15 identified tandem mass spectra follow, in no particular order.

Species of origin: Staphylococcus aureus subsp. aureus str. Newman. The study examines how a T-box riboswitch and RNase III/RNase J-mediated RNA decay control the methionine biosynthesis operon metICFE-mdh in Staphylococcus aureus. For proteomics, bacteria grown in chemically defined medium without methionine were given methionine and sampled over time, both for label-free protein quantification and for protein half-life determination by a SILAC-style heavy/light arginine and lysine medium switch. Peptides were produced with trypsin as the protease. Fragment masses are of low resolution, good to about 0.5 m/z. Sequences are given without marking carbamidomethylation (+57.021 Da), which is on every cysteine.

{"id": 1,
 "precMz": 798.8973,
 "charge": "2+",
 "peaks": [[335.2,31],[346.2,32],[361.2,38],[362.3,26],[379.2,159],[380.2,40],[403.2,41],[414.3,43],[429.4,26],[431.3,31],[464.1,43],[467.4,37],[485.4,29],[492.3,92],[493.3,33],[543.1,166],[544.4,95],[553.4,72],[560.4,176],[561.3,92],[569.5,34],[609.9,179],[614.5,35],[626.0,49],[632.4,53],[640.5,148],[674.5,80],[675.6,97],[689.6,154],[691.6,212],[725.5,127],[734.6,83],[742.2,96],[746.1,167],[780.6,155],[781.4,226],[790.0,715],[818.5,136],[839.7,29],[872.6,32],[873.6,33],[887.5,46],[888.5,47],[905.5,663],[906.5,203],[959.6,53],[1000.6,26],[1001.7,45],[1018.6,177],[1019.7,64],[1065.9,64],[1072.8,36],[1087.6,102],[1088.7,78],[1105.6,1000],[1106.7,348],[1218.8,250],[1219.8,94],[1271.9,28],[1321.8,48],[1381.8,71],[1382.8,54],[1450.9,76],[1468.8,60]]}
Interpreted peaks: y4 at 560.4, y5 +E at 689.6, y6 +E at 818.5, y7 +S at 905.5, y8 +I at 1018.6, y9 +S at 1105.6, y9++ at 553.4, y10 +I at 1218.8, y10++ at 609.9, y11 +Y at 1381.8, y11++ at 691.6, y12++ +T at 742.2, b3 +NTY at 379.2, b4 +I at 492.3, b11 at 1321.8, b12 +E at 1450.9, y3-H2O at 414.3, y7-H2O at 887.5, y7-NH3 at 888.5, y8-H2O at 1000.6, y9-H2O at 1087.6, b3-H2O at 361.2, b6-H2O at 674.5, precursor-H2O++ at 790.0, b3 iso1 at 380.2, b4 iso1 at 493.3, y7 iso1 at 906.5, y8 iso1 at 1019.7, y9 iso1 at 1106.7, y10 iso1 at 1219.8, y11 iso1 at 1382.8
ID: NTYISISEEQREK
Conf.: high
Modifications: none
Mass error: +0.6 ppm
Cleavages seen: 11 of 12
Residues whose order the peaks leave open: Q10-R11

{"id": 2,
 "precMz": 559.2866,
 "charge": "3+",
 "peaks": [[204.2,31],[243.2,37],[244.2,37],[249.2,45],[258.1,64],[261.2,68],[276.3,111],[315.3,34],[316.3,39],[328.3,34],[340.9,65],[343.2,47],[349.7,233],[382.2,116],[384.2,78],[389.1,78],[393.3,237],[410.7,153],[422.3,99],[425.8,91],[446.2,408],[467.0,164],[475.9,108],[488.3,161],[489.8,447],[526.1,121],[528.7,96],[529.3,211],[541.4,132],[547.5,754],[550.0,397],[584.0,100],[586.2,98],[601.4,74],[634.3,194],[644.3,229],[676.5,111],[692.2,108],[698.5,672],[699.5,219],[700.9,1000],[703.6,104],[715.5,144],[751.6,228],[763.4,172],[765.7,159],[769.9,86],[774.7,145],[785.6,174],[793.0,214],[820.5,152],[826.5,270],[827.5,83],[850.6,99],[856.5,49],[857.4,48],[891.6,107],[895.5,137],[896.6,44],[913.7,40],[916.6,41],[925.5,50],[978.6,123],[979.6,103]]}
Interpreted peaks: y5++ at 340.9, y6 +A at 751.6, y7 +V at 850.6, y7++ at 425.8, y13++ at 769.9, b4 at 422.3, b7 +FQE at 826.5, b8 +V at 925.5, b12++ at 700.9, b13++ +E at 765.7, y2-H2O at 258.1, b9-H2O++ or y8++ at 489.8, b7 iso1 at 827.5
ID: HGINFQEVAFKEEK
Conf.: high
Modifications: none
Mass error: +0.8 ppm
Cleavages seen: 7 of 13
Residues whose order the peaks leave open: G2-N4, F5-E7, F10-E12

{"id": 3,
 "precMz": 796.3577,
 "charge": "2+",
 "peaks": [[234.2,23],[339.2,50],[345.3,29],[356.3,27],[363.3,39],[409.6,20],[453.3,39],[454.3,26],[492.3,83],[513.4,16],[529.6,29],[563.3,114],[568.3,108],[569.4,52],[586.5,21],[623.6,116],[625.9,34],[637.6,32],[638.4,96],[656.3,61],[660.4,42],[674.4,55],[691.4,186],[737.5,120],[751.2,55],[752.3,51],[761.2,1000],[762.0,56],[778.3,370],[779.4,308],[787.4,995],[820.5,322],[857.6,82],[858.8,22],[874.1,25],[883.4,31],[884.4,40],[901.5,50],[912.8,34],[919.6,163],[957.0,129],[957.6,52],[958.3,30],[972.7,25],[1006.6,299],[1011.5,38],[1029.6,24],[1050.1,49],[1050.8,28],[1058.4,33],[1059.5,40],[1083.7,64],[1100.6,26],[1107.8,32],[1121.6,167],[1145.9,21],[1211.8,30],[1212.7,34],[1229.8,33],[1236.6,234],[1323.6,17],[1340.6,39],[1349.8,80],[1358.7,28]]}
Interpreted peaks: y2 +SK at 234.2, y3 +E at 363.3, y4 +E at 492.3, y5 +A at 563.3, y6 +Q at 691.4, y7 +E at 820.5, y8 +V at 919.6, y9 +S at 1006.6, y10 +D at 1121.6, y11 +D at 1236.6, y12 +I at 1349.8, b3 +QNI at 356.3, b9 at 1029.6, b10 +A at 1100.6, b11 +E at 1229.8, b12 +E at 1358.7, y3-H2O at 345.3, y6-NH3 at 674.4, b3-NH3 at 339.2, b4-H2O at 453.3, b5-H2O at 568.3, b6-NH3 at 656.3, b8-H2O at 883.4, b8-NH3 at 884.4, b9-H2O at 1011.5, b10-NH3 at 1083.7, b12-H2O at 1340.6, precursor-H2O++ at 787.4
ID: QNIDDSVEQAEESK
Conf.: high
Modifications: none
Mass error: -0.0 ppm
Cleavages seen: 11 of 13
Residues whose order the peaks leave open: Q1-N2, S13-K14

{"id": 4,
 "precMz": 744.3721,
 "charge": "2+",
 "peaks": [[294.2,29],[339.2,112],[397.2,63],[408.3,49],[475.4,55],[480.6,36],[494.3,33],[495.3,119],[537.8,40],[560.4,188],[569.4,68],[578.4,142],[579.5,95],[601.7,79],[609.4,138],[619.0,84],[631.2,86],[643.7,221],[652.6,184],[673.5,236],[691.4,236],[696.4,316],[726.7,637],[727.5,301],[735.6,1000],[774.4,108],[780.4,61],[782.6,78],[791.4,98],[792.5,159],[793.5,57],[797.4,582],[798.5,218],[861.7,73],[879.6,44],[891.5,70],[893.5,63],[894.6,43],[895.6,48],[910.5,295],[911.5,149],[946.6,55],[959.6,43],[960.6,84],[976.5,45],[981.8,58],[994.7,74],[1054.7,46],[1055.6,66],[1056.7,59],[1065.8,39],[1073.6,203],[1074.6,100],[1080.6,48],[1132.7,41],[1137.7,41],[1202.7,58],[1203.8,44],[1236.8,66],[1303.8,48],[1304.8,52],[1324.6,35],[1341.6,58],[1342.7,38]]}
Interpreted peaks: y2 +FK at 294.2, y3 +N at 408.3, y4 +S at 495.3, y5 +N at 609.4, y6 +S at 696.4, y7 +T at 797.4, y8 +L at 910.5, y9 +Y at 1073.6, y10 +E at 1202.7, y11 +T at 1303.8, y11++ at 652.6, b5 at 578.4, b6 +L at 691.4, b7 +T at 792.5, b8 +S at 879.6, b10 +NS at 1080.6, b12 +NF at 1341.6, y7-NH3 at 780.4, y8-NH3 at 893.5, y9-H2O at 1055.6, b5-H2O at 560.4, b6-H2O at 673.5, b7-H2O at 774.4, b9-NH3 at 976.5, precursor-H2O++ at 735.6, b7 iso1 at 793.5, y7 iso1 at 798.5, y8-NH3 iso1 at 894.6, y8 iso1 at 911.5, y9 iso1 at 1074.6, y10 iso1 at 1203.8, b12 iso1 at 1342.7
ID: ALTEYLTSNSNFK
Conf.: high
Modifications: none
Mass error: -0.5 ppm
Cleavages seen: 11 of 12
Residues whose order the peaks leave open: A1-L2

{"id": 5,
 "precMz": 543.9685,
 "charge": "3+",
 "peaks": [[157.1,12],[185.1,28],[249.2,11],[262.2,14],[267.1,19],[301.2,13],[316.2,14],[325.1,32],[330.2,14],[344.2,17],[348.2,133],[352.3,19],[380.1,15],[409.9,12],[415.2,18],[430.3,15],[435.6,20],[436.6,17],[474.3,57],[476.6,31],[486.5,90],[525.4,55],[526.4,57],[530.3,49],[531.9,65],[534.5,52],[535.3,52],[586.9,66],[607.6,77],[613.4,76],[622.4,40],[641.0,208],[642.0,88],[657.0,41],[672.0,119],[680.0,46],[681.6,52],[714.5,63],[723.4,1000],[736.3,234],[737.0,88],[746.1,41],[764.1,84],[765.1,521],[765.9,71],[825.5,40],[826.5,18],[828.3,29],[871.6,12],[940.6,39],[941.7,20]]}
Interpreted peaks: y9++ at 530.3, y10++ +L at 586.9, y11++ +A at 622.4, y12++ +D at 680.0, y13++ +S at 723.4, b2 +AI at 185.1, y11-H2O++ at 613.4, y13-H2O++ at 714.5
ID: AISDALQIDSATIRR
Conf.: high
Modifications: none
Mass error: -0.6 ppm
Cleavages seen: 5 of 14
Residues whose order the peaks leave open: A1-I2, Q7-R15

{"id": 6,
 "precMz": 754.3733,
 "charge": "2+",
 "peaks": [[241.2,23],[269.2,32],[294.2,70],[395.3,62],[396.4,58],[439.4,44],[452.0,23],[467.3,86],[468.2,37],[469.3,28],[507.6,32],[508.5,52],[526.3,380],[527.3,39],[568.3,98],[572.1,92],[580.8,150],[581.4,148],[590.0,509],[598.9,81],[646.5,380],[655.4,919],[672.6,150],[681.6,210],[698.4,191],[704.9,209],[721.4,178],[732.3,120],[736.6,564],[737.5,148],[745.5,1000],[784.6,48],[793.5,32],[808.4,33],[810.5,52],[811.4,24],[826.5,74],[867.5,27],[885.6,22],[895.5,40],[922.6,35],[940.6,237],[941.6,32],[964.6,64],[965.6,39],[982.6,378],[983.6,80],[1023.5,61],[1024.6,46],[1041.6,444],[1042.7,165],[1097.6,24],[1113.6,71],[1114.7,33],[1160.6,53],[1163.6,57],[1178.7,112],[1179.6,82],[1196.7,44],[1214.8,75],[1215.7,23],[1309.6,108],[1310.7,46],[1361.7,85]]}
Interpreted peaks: y2 +FK at 294.2, y3 +T at 395.3, y4 +M at 526.3, y6 +GD at 698.4, y7 +K at 826.5, y8 +N at 940.6, y9 +T at 1041.6, y10 +H at 1178.7, y10++ at 590.0, y11 +M at 1309.6, y11++ at 655.4, y12++ +V at 704.9, b4 at 467.3, b5 +T at 568.3, b7 +NK at 810.5, b8 +G at 867.5, b9 +D at 982.6, b10 +M at 1113.6, b12 +TF at 1361.7, b12++ at 681.6, y8-H2O at 922.6, y9-H2O at 1023.5, y10-H2O at 1160.6, y11-H2O++ at 646.5, b7-NH3 at 793.5, b9-H2O at 964.6, b11-H2O at 1196.7, b12-H2O++ at 672.6, a4 at 439.4, precursor-H2O++ at 745.5, b4 iso1 at 468.2, y4 iso1 at 527.3, b7 iso1 at 811.4, y8 iso1 at 941.6, b9 iso1 at 983.6, y9 iso1 at 1042.7, b10 iso1 at 1114.7, y10 iso1 at 1179.6, y11 iso1 at 1310.7
ID: VVMHTNKGDMTFK
Conf.: high
Modifications: none
Mass error: -0.2 ppm
Cleavages seen: 12 of 12
Residues whose order the peaks leave open: none

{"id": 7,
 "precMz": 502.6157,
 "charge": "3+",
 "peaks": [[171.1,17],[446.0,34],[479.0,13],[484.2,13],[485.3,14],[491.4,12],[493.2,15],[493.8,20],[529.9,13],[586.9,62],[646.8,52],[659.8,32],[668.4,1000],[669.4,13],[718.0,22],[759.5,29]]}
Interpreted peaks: y10++ at 586.9, y11++ +Y at 668.4, y11+++ at 446.0, y12++ +V at 718.0, b2 +AV at 171.1
ID: AVYNSILNKLENK
Conf.: fairly high
Modifications: none
Mass error: +0.2 ppm
Cleavages seen: 3 of 12
Residues whose order the peaks leave open: N4-K13

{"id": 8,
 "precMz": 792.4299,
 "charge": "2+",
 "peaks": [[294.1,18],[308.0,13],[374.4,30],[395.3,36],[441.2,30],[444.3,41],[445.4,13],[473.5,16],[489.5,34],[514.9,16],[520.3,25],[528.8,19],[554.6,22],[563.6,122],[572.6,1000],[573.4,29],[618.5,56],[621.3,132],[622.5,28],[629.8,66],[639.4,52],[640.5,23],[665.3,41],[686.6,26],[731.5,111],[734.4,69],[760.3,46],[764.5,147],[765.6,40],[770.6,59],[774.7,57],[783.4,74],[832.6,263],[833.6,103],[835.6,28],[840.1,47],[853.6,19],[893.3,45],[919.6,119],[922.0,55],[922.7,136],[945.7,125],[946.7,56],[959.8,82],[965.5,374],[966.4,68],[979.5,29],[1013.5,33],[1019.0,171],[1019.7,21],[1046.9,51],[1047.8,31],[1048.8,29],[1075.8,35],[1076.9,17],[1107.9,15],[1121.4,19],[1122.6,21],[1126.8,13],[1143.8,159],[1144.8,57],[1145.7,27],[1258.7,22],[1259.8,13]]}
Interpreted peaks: y3 +VKK at 374.4, y4 +D at 489.5, y5 +E at 618.5, y6 +L at 731.5, y7 +T at 832.6, y8 +L at 945.7, y10 +PT at 1143.8, y10++ at 572.6, y12++ +ID at 686.6, b4 at 441.2, b6 +PT at 639.4, b8 +LT at 853.6, y10-H2O++ at 563.6, b5-H2O at 520.3, b6-H2O at 621.3, b7-H2O at 734.4, b8-H2O at 835.6, b6 iso1 at 640.5, y7 iso1 at 833.6, y8 iso1 at 946.7, y10 iso1 at 1144.8
ID: (-17.03)-QTIDPTLTLEDVKK
Conf.: high
Modifications: cyclisation to pyroglutamate on the N-terminus
Mass error: -0.1 ppm
Cleavages seen: 8 of 13
Residues whose order the peaks leave open: Q1-T2, I3-D4, P5-T6, V12-K14

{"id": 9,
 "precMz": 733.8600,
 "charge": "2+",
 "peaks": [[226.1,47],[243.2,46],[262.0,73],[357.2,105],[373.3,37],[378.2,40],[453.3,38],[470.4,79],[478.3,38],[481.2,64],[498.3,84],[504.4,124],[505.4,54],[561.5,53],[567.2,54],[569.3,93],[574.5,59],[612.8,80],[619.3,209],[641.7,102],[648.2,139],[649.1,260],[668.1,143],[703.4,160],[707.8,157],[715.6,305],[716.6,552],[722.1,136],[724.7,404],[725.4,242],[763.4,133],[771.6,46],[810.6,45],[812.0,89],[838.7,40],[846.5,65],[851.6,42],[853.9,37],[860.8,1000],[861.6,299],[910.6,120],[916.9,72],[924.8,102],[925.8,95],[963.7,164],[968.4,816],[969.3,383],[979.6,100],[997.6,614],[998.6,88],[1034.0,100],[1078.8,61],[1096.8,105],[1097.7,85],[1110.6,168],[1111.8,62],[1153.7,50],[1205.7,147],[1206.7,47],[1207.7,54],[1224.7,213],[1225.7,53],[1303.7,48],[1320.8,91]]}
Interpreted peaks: y4 at 504.4, y5 +D at 619.3, y7 +YK at 910.6, y8 +S at 997.6, y9 +I at 1110.6, y10 +N at 1224.7, y10++ at 612.8, b2 +NQ at 243.2, b3 +N at 357.2, b4 +I at 470.4, b8 at 963.7, b10 +LE at 1205.7, y3-H2O at 373.3, y8-H2O at 979.6, y10-NH3 at 1207.7, y11-H2O++ at 668.1, b2-NH3 at 226.1, b4-NH3 at 453.3, b6-NH3 at 703.4, b11-NH3 at 1303.7, precursor-H2O++ at 724.7, y4 iso1 at 505.4, y8 iso1 at 998.6, y9 iso1 at 1111.8, y10 iso1 at 1225.7
ID: NQNISYKDLEDK
Conf.: high
Modifications: none
Mass error: +0.4 ppm
Cleavages seen: 7 of 11
Residues whose order the peaks leave open: N1-Q2, Y6-K7, L9-E10, D11-K12

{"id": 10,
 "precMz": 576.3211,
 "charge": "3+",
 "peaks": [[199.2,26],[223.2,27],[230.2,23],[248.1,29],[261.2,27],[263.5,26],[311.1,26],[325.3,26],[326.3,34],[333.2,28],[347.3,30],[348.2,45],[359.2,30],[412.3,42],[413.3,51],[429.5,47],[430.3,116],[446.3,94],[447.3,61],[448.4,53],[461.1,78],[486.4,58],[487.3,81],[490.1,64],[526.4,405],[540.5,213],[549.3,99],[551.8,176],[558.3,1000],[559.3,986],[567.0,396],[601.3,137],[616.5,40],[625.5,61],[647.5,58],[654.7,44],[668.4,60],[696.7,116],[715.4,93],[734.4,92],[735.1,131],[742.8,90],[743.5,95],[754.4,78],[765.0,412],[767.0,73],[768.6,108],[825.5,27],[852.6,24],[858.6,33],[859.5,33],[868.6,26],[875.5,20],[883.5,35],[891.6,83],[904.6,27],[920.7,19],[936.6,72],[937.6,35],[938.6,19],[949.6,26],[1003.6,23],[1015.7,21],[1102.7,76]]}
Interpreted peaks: y6 at 526.4, y7 +V at 625.5, y8 +E at 754.4, y9 +E at 883.5, y14++ at 715.4, y15++ +V at 765.0, b2 +VV at 199.2, b9++ at 487.3, b10 +E at 1102.7, b10++ at 551.8, b11++ +V at 601.3, y5-NH3 at 412.3
ID: VVVIHQPAEEVPPGGAK
Conf.: fairly high
Modifications: none
Mass error: +0.1 ppm
Cleavages seen: 6 of 16
Residues whose order the peaks leave open: I4-A8, P12-K17

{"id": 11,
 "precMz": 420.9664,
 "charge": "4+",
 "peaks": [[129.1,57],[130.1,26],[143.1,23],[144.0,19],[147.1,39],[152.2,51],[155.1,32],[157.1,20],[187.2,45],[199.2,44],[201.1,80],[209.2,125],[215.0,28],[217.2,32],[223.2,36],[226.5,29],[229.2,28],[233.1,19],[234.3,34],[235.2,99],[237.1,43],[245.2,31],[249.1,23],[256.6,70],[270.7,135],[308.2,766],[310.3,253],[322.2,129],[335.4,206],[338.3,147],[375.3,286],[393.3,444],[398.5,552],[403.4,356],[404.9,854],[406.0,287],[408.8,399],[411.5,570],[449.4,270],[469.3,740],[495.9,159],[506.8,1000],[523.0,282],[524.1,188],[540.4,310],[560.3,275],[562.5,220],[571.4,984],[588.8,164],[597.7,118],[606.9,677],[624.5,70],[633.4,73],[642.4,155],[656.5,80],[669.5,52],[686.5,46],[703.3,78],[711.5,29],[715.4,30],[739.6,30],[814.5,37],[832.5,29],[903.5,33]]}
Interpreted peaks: y1 +K at 147.1, y2 +Y at 310.3, y8++ at 449.4, y9++ +D at 506.8, y9+++ at 338.3, y10++ +E at 571.4, y11++ +A at 606.9, y11+++ at 404.9, y12++ +A at 642.4, b4 at 398.5, b5 +A at 469.3, b5++ at 235.2, b6 +A at 540.4, b6++ at 270.7, b7 +E at 669.5, b7++ at 335.4, b14++ at 686.5, y1-H2O at 129.1, y10-H2O++ at 562.5
ID: KAVVAAEDSGKAEDYK
Conf.: high
Modifications: none
Mass error: -0.1 ppm
Cleavages seen: 7 of 15
Residues whose order the peaks leave open: K1-V4, S9-D14

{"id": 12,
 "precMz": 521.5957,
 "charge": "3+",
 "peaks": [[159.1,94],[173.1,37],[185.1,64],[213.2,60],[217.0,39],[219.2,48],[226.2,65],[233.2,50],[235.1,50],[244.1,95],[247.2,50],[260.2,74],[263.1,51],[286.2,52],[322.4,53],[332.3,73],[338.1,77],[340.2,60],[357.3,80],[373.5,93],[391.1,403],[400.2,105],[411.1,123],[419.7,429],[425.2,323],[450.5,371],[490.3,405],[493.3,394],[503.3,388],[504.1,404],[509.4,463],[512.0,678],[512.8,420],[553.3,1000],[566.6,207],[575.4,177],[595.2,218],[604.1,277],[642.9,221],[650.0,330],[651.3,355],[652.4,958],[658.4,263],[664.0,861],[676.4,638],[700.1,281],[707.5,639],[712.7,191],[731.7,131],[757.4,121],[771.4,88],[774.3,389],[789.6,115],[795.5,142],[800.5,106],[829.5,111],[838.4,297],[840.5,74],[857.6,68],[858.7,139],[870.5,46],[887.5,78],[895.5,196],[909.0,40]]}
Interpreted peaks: y5 at 575.4, y6 +T at 676.4, y7 +I at 789.6, b3 +SGV at 244.1, b7++ at 338.1, b8 +V at 774.3, b9 +I at 887.5, y6-H2O at 658.4, b14-H2O++ at 700.1, y3-H2O or b4-H2O at 357.3, y4 or b5 at 504.1, y11++ or b12++ at 595.2
ID: SGVMEGNVITAEEVK
Conf.: fairly high
Modifications: none
Mass error: -0.3 ppm
Cleavages seen: 5 of 14
Residues whose order the peaks leave open: S1-V3, M4-N7, A11-K15

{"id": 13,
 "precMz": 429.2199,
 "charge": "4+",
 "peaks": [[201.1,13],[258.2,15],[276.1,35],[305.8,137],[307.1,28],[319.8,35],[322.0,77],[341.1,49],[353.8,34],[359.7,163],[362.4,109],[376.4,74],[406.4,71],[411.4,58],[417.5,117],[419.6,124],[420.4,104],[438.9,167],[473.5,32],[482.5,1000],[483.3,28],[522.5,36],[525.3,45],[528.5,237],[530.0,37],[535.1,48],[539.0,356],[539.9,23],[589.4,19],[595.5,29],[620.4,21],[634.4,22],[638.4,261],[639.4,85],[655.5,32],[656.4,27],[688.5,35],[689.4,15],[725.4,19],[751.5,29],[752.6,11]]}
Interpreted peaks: y2 +EK at 276.1, y6 at 634.4, y9++ +GGK at 438.9, y10++ +S at 482.5, y11++ +I at 539.0, y11+++ at 359.7, y12++ +I at 595.5, y17+++ at 528.5, b6 at 525.3, b7 +I at 638.4, b7++ at 319.8, b8 +I at 751.5, b8++ at 376.4, b9++ +S at 419.6, b15++ at 655.5, b7 iso1 at 639.4, b8 iso1 at 752.6
ID: MGHAGAIISGGKGTAEEK
Conf.: fairly high
Modifications: none
Mass error: -0.6 ppm
Cleavages seen: 8 of 17
Residues whose order the peaks leave open: G2-A6, G10-K12, G13-A15, E17-K18

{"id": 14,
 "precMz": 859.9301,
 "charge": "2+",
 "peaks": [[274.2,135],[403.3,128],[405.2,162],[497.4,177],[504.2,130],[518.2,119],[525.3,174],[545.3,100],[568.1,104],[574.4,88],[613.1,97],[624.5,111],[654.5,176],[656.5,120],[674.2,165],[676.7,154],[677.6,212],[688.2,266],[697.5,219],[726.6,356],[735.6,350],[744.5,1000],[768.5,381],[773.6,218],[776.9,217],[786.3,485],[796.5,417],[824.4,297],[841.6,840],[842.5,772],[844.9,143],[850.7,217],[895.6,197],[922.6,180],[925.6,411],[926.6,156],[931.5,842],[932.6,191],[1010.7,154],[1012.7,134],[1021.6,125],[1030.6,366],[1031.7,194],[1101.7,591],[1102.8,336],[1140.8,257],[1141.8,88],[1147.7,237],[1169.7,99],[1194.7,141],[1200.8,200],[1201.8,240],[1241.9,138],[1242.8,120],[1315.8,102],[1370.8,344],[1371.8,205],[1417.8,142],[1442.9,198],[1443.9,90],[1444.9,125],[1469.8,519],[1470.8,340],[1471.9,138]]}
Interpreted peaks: y8 at 922.6, y9 +V at 1021.6, y13 at 1417.8, y14++ +K at 773.6, b5 at 497.4, b7 +AE at 697.5, b8 +V at 796.5, b9 +E at 925.6, b10 +S at 1012.7, b11 +Q at 1140.8, b13 +TE at 1370.8, b14 +V at 1469.8, b14++ at 735.6, b15++ +T at 786.3, precursor-H2O++ at 850.7, b9 iso1 at 926.6, b11 iso1 at 1141.8, b13 iso1 at 1371.8, b14 iso1 at 1470.8
ID: TAKPVAEVESQTEVTE at M+1
Conf.: fairly high
Modifications: none
Cleavages seen: 11 of 15
Residues whose order the peaks leave open: T1-A2, P4-V5, A6-E7, T12-E13

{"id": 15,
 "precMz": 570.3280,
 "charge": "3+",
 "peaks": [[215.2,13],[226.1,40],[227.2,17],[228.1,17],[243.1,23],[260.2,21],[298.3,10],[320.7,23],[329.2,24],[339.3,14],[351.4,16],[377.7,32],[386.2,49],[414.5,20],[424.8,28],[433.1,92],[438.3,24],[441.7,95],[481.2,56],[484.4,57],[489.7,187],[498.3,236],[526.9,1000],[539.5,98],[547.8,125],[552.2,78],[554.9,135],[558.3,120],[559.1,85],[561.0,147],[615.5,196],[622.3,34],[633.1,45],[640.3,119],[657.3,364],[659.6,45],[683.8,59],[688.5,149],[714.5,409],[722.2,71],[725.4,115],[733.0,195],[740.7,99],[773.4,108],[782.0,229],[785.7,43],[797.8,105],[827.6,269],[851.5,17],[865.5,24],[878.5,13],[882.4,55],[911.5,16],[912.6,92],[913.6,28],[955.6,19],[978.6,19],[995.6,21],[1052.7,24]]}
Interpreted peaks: y2 +LK at 260.2, y5 +NQL at 615.5, y6 +V at 714.5, y7 +L at 827.6, y7++ at 414.5, y9 +PQ at 1052.7, y9++ at 526.9, y12++ +QAN at 683.8, b7 at 657.3, b7++ at 329.2, b8++ +P at 377.7, b9 +Q at 882.4, b9++ at 441.7, b10 +L at 995.6, b10++ at 498.3, b11++ +V at 547.8, b14++ +NQL at 725.4, b15++ +L at 782.0, y4-NH3 at 484.4, b7-NH3 at 640.3, b9-NH3 at 865.5
ID: ASKGQANPQLVNQLLK
Conf.: high
Modifications: none
Mass error: -0.6 ppm
Cleavages seen: 8 of 15
Residues whose order the peaks leave open: A1-G4, Q5-N7, N12-L14